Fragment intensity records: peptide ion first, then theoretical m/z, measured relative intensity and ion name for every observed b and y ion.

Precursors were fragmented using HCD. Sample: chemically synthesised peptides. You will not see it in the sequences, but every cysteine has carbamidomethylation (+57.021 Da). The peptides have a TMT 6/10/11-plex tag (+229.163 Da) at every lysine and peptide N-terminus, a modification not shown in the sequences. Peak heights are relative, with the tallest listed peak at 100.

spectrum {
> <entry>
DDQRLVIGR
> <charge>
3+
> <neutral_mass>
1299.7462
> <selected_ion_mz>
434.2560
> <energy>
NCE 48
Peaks
175.119 / 79.0 [y1+]
232.140 / 44.0 [y2+]
345.197 / 56.0 [b1+]
345.224 / 31.0 [y3+]
357.243 / 6.0 [y6++]
372.696 / 37.0 [b4++]
421.272 / 28.0 [y7++]
429.238 / 6.0 [b5++]
444.293 / 51.0 [y4+]
460.224 / 100.0 [b2+]
478.785 / 4.0 [y8++]
557.377 / 36.0 [y5+]
588.283 / 13.0 [b3+]
}

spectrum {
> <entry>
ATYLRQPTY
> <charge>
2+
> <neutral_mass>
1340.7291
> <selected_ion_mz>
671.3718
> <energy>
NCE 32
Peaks
182.081 / 12.5 [y1+]
283.129 / 31.2 [y2+]
301.207 / 45.8 [b1+]
380.182 / 63.5 [y3+]
402.255 / 29.2 [b2+]
417.755 / 100.0 [b5++]
481.785 / 71.9 [b6++]
508.240 / 8.3 [y4+]
530.311 / 8.3 [b7++]
565.318 / 75.0 [b3+]
580.835 / 53.1 [b8++]
664.341 / 16.7 [y5+]
678.402 / 70.8 [b4+]
777.425 / 20.8 [y6+]
834.503 / 37.5 [b5+]
940.489 / 27.1 [y7+]
962.562 / 5.2 [b6+]
1041.536 / 69.8 [y8+]
}

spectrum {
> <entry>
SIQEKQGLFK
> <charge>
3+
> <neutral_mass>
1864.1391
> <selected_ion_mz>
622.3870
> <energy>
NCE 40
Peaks
317.202 / 100.0 [b1+]
376.276 / 87.0 [y1+]
430.286 / 60.0 [b2+]
522.826 / 36.0 [b5++]
523.344 / 98.0 [y2+]
558.345 / 60.0 [b3+]
586.856 / 43.0 [b6++]
589.887 / 42.0 [y6++]
615.366 / 78.0 [b7++]
636.428 / 25.0 [y3+]
654.408 / 26.0 [y7++]
671.908 / 43.0 [b8++]
687.387 / 65.0 [b4+]
693.450 / 100.0 [y4+]
718.437 / 39.0 [y8++]
745.443 / 25.0 [b9++]
774.979 / 27.0 [y9++]
821.508 / 52.0 [y5+]
1044.645 / 10.0 [b5+]
1178.766 / 5.0 [y6+]
1229.725 / 6.0 [b7+]
1307.809 / 10.0 [y7+]
}

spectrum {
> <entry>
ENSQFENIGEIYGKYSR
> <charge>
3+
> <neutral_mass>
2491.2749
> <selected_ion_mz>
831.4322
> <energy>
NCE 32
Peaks
175.119 / 39.0 [y1+]
262.151 / 13.0 [y2+]
359.213 / 48.0 [b1+]
420.250 / 24.0 [y5++]
425.214 / 18.0 [y3+]
473.256 / 36.0 [b2+]
501.782 / 30.0 [y6++]
558.324 / 90.0 [y7++]
560.288 / 24.0 [b3+]
622.845 / 21.0 [y8++]
651.356 / 54.0 [y9++]
688.346 / 100.0 [b4+]
707.898 / 30.0 [y10++]
764.920 / 77.0 [y11++]
829.441 / 21.0 [y12++]
835.415 / 67.0 [b5+]
839.494 / 46.0 [y5+]
902.975 / 27.0 [y13++]
964.457 / 60.0 [b6+]
967.004 / 9.0 [y14++]
1002.557 / 50.0 [y6+]
1010.521 / 14.0 [y15++]
1034.541 / 17.0 [b14++]
1067.542 / 31.0 [y16++]
1078.500 / 52.0 [b7+]
1115.641 / 17.0 [y7+]
1159.589 / 32.0 [b16++]
1191.584 / 16.0 [b8+]
1301.705 / 55.0 [y9+]
1377.648 / 20.0 [b10+]
1490.732 / 8.0 [b11+]
}

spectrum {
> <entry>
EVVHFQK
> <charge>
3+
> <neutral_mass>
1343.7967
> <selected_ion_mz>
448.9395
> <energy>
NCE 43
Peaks
347.708 / 8.0 [b4++]
359.213 / 79.0 [b1+]
376.276 / 40.0 [y1+]
394.734 / 3.0 [y4++]
458.281 / 100.0 [b2+]
504.334 / 25.0 [y2+]
557.350 / 62.0 [b3+]
651.403 / 15.0 [y3+]
694.409 / 4.0 [b4+]
788.462 / 2.0 [y4+]
}

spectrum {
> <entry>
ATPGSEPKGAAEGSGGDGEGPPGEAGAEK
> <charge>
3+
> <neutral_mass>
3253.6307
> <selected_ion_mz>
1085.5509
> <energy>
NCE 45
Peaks
301.207 / 100.0 [b1+]
376.276 / 56.0 [y1+]
402.255 / 67.0 [b2+]
494.269 / 4.0 [y8++]
505.318 / 29.0 [y2+]
542.795 / 7.0 [y9++]
556.329 / 7.0 [b4+]
576.355 / 17.0 [y3+]
613.861 / 4.0 [b8++]
633.377 / 42.0 [y4+]
642.372 / 8.0 [b9++]
643.361 / 14.0 [b5+]
677.890 / 7.0 [b10++]
704.414 / 39.0 [y5+]
713.409 / 5.0 [b11++]
772.404 / 29.0 [b6+]
777.930 / 5.0 [b12++]
806.441 / 2.0 [b13++]
833.457 / 9.0 [y6+]
849.957 / 2.0 [b14++]
869.457 / 3.0 [b7+]
890.478 / 17.0 [y7+]
906.978 / 2.0 [b16++]
964.492 / 5.0 [b17++]
987.531 / 38.0 [y8+]
1057.524 / 4.0 [b19++]
1084.584 / 20.0 [y9+]
1086.034 / 2.0 [b20++]
1141.605 / 14.0 [y10+]
1226.714 / 2.0 [b8+]
1283.736 / 2.0 [b9+]
1327.669 / 6.0 [y12+]
}

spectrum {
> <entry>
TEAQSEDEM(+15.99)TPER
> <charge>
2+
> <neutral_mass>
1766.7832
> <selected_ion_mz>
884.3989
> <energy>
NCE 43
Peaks
175.119 / 71.0 [y1+]
304.162 / 2.0 [y2+]
331.218 / 37.0 [b1+]
401.214 / 100.0 [y3+]
460.260 / 68.0 [b2+]
502.262 / 19.0 [y4+]
531.298 / 41.0 [b3+]
649.297 / 2.0 [y5+]
659.356 / 41.0 [b4+]
746.388 / 15.0 [b5+]
778.340 / 4.0 [y6+]
875.431 / 15.0 [b6+]
990.458 / 45.0 [b7+]
1119.500 / 17.0 [b8+]
1266.536 / 1.0 [b9+]
}

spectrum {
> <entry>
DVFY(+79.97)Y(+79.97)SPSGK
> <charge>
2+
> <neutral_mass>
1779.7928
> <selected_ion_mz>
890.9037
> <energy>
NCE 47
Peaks
345.197 / 100.0 [b1+]
376.276 / 13.0 [y1+]
433.297 / 13.0 [y2+]
444.266 / 32.0 [b2+]
520.329 / 6.0 [y3+]
591.334 / 24.0 [b3+]
617.382 / 19.0 [y4+]
704.414 / 7.0 [y5+]
834.364 / 8.0 [b4+]
947.444 / 1.0 [y6+]
}